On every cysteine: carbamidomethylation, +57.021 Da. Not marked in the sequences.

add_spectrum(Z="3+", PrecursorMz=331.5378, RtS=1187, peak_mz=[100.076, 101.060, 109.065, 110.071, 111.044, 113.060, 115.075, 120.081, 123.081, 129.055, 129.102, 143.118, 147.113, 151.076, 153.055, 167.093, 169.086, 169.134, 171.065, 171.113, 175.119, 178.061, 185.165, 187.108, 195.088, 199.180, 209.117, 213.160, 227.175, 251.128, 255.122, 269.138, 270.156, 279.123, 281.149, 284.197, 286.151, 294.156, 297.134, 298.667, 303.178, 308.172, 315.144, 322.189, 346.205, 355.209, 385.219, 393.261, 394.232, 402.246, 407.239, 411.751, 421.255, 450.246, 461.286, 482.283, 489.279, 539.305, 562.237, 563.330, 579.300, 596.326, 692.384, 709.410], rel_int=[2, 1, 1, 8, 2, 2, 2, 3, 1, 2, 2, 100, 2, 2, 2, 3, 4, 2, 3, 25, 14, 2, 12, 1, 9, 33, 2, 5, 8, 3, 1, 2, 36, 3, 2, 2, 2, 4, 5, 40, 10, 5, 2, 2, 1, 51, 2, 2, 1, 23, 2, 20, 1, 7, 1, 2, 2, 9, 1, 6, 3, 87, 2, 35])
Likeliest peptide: AVILGHVQR
Confidence in the match: firm, 99%
Competing matches: none
Modified residues: none | Bonds covered: 8 of 8 | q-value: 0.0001 | Protein: ATP-dependent 6-phosphofructokinase (pfkA3, A0A2A2UDC4) | Residues: 267-275 | Organism: Streptomyces albidoflavus | Order not fixed by the main ion series: none
Marked peaks:
143.12  a2
596.33  y5
355.21  y6^2+
298.67  y5^2+
270.16  y4^2+
709.41  y6
199.18  IL-CO internal
171.11  b2
402.25  y3
411.75  y7^2+
175.12  y1
185.17  VI-CO internal
303.18  y2
195.09  GH internal
539.31  y4
110.07  immonium H
227.18  IL internal
213.16  VI internal
308.17  LGH internal
294.16  GHV internal
579.30  y5-NH3
167.09  GH-CO internal
692.38  y6-NH3
407.24  LGHV internal
284.20  b3
286.15  y2-NH3
385.22  y3-NH3
421.26  ILGH internal
461.29  y8^2+

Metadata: Digestion was done with trypsin. How were the spectra acquired? On Orbitrap Exploris 480, using HCD.